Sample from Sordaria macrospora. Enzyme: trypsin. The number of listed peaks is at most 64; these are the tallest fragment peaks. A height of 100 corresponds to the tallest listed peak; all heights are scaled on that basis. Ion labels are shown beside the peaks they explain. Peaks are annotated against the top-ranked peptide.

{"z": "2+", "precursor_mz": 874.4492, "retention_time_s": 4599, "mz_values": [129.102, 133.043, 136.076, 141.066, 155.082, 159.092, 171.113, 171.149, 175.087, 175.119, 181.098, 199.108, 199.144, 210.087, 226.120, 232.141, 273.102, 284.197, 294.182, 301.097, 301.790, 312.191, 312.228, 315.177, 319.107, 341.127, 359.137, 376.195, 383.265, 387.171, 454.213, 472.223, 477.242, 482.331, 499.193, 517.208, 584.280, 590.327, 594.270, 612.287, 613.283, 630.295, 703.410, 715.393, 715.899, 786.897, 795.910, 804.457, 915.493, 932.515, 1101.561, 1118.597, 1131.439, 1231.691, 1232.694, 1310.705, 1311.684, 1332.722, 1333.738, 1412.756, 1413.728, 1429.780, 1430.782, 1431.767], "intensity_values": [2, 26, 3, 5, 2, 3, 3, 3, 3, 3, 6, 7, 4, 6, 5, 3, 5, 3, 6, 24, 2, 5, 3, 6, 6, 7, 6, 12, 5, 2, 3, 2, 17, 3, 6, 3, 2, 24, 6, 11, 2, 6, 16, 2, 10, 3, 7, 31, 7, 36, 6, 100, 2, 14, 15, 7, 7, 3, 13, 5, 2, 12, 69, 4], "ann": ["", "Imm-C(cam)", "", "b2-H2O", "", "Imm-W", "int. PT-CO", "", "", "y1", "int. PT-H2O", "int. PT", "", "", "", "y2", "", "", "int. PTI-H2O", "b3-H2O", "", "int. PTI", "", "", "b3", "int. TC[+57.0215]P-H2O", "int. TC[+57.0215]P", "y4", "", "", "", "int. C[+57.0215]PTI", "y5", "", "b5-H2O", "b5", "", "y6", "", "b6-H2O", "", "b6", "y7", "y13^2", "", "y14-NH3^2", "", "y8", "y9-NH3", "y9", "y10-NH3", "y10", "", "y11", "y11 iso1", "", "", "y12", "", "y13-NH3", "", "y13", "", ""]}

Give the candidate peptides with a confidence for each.
#1 GTC[+57.0215]PTIWQTILTGSGR | very likely, 90%